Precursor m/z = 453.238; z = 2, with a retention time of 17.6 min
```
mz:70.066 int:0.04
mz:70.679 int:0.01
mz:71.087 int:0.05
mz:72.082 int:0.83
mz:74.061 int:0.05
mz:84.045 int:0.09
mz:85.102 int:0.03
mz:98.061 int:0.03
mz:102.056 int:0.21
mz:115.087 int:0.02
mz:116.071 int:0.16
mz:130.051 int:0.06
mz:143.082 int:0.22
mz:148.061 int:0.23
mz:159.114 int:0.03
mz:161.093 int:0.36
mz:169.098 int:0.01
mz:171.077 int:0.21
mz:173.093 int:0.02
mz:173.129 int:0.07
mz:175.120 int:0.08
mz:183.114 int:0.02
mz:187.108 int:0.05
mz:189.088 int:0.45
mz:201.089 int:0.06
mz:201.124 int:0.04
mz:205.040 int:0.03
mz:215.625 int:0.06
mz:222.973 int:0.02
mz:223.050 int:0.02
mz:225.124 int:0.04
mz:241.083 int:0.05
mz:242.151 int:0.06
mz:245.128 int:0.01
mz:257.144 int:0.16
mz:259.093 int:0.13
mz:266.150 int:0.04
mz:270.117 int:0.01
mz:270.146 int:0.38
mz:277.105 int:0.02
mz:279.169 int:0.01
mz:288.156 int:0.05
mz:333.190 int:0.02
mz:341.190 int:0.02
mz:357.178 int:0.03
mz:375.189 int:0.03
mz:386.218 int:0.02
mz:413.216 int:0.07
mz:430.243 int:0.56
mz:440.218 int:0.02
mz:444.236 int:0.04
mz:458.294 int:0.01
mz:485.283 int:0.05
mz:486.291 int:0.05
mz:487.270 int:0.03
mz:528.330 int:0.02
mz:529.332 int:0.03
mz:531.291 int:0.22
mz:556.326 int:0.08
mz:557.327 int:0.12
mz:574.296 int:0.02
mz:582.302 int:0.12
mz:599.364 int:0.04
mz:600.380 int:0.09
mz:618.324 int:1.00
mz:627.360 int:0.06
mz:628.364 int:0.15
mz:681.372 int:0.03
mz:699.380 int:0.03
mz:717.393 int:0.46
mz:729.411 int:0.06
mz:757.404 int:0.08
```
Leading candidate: STVSTPASR
Confidence: 99%
Molecular formula: C36H64N12O15
Explained intensity: 67%
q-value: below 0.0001
Measured neutral mass: 904.461 Da
Explained peaks: 70.066 [imm. P], 72.082 [imm. V], 74.061 [imm. T], 159.114 [VS-CO internal], 161.093 [a2+], 169.098 [PA internal], 171.077 [b2-H2O+], 173.129 [TV-CO internal], 175.120 [y1+], 183.114 [TV-H2O internal], 187.108 [VS internal], 189.088 [b2+], 201.124 [TV internal], 215.625 [y4++], 245.128 [y2-NH3+], 257.144 [y5-H2O++], 266.150 [y5++], 270.146 [b3-H2O+], 288.156 [b3+], 333.190 [y3+], 357.178 [b4-H2O+], 375.189 [b4+], 413.216 [y4-NH3+], 430.243 [y4+], 444.236 [precursor-H2O++], 531.291 [y5+], 618.324 [y6+], 699.380 [y7-H2O+], 717.393 [y7+]
Probably mixed in: RGTAVAAEE [z=2] - 148.061 [y1+], 277.105 [y2+], 386.218 [b4+], 485.283 [b5+], 556.326 [b6+], 627.360 [b7+]

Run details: Proteolysis was carried out with trypsin. What were the spectra measured on? Q Exactive.